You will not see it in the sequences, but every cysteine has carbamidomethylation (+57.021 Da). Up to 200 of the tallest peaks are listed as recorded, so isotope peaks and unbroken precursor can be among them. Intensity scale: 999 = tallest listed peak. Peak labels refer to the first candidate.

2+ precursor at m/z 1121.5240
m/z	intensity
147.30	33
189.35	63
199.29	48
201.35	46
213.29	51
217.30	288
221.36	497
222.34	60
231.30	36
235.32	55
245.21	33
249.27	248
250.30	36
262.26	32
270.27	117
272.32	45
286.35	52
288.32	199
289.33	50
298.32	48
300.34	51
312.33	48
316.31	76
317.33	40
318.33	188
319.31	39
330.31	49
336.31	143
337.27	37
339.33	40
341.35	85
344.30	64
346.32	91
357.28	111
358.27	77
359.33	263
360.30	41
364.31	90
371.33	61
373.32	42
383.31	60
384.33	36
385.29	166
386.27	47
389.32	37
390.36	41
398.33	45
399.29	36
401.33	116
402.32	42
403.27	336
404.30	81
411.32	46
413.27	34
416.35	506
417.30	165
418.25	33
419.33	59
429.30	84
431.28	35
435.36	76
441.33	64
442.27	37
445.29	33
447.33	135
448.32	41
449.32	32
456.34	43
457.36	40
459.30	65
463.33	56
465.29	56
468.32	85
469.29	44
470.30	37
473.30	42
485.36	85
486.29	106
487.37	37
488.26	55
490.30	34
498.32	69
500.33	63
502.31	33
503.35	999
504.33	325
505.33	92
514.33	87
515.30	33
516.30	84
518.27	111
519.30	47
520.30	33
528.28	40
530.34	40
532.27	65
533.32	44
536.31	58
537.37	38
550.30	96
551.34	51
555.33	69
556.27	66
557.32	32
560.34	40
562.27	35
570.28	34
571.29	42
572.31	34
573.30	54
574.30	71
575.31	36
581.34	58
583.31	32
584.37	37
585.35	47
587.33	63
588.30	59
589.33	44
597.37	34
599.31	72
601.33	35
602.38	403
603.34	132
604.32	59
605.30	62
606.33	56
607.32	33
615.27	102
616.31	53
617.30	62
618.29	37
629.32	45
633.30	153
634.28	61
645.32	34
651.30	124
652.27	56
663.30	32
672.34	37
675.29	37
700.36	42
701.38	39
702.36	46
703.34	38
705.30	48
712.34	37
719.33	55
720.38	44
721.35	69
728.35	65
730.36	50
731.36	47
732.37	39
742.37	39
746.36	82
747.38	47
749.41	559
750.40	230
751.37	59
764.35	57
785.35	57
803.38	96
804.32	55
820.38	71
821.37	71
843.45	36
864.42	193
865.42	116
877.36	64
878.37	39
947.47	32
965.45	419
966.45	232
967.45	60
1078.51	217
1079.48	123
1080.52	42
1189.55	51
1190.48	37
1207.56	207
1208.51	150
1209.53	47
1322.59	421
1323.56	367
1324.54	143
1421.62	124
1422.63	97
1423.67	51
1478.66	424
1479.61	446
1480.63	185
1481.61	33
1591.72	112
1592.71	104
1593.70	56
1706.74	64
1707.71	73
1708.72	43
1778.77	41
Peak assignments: b2 at 249.27; y2 at 262.26; b3 at 336.31; y3 at 359.33; y3 iso1 at 360.30; y4 at 416.35; y4 iso1 at 417.30; b4-H2O at 447.33; b4-H2O iso1 at 448.32; b4 at 465.29; y5-NH3 at 486.29; y5-NH3 iso1 at 487.37; y5 at 503.35; y5 iso1 at 504.33; b5-H2O at 518.27; b5-H2O iso1 at 519.30; b5 at 536.31; y6-H2O at 584.37; y6-NH3 at 585.35; y6 at 602.38; y6 iso1 at 603.34; b6-H2O at 633.30; b6-H2O iso1 at 634.28; b6 at 651.30; b6 iso1 at 652.27; b7-H2O at 746.36; b7-H2O iso1 at 747.38; y7 at 749.41; y7 iso1 at 750.40; b7 at 764.35; b8-H2O at 803.38; b8-H2O iso1 at 804.32; b8 at 821.37; y8 at 864.42; y8 iso1 at 865.42; y9-H2O at 947.47; y9 at 965.45; y9 iso1 at 966.45; y10 at 1078.51; y10 iso1 at 1079.48; y11-H2O at 1189.55; y11 at 1207.56; y11 iso1 at 1208.51; y12 at 1322.59; y12 iso1 at 1323.56; y13 at 1421.62; y13 iso1 at 1422.63; y14 at 1478.66; y14 iso1 at 1479.61; y15 at 1591.72; y15 iso1 at 1592.71; y16 at 1706.74; y16 iso1 at 1707.71
Match: TFSEADLGVDEITDFVSGPDK, 0.99
PTMs: none; Molecular formula: C98H148N22O38; Precursor mass error: +0.4 ppm; Bonds covered: 18 of 20; Observed mass: 2241.033 Da; Order not fixed by the main ion series: T1-F2, D20-K21

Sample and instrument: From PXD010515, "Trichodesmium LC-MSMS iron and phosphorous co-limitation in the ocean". The sample derives from Trichodesmium erythraeum IMS101. Conditions of this sample: strain: IMS101. Digestion of the proteins employed trypsin. Instrument | Orbitrap Fusion. Low-resolution MS/MS; allow 0.5 m/z on fragment masses.